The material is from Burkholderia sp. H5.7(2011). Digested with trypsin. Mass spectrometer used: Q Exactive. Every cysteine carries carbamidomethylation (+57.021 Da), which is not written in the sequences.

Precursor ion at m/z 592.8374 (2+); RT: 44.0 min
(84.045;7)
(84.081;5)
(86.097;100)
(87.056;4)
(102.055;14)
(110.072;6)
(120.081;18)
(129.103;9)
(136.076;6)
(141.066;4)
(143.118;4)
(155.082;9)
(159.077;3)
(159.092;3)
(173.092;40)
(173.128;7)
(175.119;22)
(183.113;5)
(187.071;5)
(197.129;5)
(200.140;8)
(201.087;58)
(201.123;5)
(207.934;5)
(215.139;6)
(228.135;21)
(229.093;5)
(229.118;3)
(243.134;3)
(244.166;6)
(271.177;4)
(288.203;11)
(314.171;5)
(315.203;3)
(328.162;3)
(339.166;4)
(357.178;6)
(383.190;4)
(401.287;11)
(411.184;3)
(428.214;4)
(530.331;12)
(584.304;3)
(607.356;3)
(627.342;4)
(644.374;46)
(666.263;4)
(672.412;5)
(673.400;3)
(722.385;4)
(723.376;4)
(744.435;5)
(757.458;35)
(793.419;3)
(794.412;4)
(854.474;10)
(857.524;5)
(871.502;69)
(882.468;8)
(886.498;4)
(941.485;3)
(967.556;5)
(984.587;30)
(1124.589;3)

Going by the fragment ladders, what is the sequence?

For precursor m/z 592.8374 and charge 2+: neutral mass 1183.660 Da.

Reading the y ions from the C-terminus, with water plus a proton (19.018) as the start:
y1 175.119: +156.101 = R
y2 288.203: +113.084 = L/I
y3 401.287: +113.084 = L/I
y4 530.331: +129.044 = E
y5 644.374: +114.043 = N
y6 757.458: +113.084 = L/I
y7 871.502: +114.044 = N
y8 984.587: +113.085 = L/I
The gap from the last y ion to the whole peptide (MH+) is 200.08, which corresponds to perhaps A + E (order unknown)

The b-ion series, read from the N-terminus, with a start of 1.007 (one proton):
b2 201.087: +200.080 = perhaps A + E (order unknown)
b3 314.171: +113.084 = L/I
b4 428.214: +114.043 = N

Sequence with mass gaps: <200.080>LNLNELLR. I and L are not distinguished.

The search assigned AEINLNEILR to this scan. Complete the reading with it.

Gap 200.080 -> AE (200.080)
Its calculated mass is 1183.656 Da, and the precursor gives 1183.660.

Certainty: secure, 99%
Annotated peaks:
  86.10 imm L/I
  871.50 y7
  201.09 b2
  644.37 y5
  173.09 a2
  757.46 y6
  984.59 y8
  175.12 y1
  228.14 int IN
  102.06 imm E
  530.33 y4
  288.20 y2
  401.29 y3
  854.47 y7-NH3
  200.14 int IN-CO
  84.05 imm E-H2O
  215.14 int EI-CO
  357.18 int EIN
  314.17 b3
  967.56 y8-NH3
  428.21 b4
  627.34 y5-NH3
  271.18 y2-NH3
  339.17 int EIN-H2O
  87.06 imm N
  243.13 int EI
  411.18 b4-NH3